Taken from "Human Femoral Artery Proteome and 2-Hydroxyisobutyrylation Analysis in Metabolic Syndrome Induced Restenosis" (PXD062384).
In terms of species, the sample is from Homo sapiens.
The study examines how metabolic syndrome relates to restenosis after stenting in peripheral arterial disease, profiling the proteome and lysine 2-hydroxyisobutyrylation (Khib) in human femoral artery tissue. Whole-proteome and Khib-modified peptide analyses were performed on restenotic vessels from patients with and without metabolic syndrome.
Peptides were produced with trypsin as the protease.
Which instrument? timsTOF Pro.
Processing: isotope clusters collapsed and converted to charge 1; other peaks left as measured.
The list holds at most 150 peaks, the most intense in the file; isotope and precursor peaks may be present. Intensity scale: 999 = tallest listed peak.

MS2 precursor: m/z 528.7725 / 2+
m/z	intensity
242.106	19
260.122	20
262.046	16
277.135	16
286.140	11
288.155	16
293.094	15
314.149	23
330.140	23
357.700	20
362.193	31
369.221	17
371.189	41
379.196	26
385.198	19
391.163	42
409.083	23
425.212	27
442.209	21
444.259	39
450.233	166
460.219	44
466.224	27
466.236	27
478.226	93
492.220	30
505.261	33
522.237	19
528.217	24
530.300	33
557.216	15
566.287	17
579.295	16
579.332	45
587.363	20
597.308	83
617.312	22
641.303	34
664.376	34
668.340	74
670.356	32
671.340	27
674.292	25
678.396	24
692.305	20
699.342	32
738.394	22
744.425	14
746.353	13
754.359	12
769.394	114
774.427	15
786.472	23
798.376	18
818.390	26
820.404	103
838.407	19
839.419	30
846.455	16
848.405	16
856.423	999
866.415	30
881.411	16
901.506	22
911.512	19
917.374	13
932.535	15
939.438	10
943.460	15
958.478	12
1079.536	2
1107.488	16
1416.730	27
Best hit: SISTAFAMTK
Match probability: 99%
Precursor mass error: -1.6 ppm; Order not fixed by the main ion series: S1-I2, M8-K10
Fragment assignments: 260.122 [internal STA], 288.155 [b(3)], 371.189 [b(4)-H2O], 379.196 [y(3)], 385.198 [y(7)(2+)], 450.233 [y(4)], 579.295 [y(5)-H2O], 597.308 [y(5)], 668.340 [y(6)], 769.394 [y(7)], 838.407 [y(8)-H2O], 856.423 [y(8)]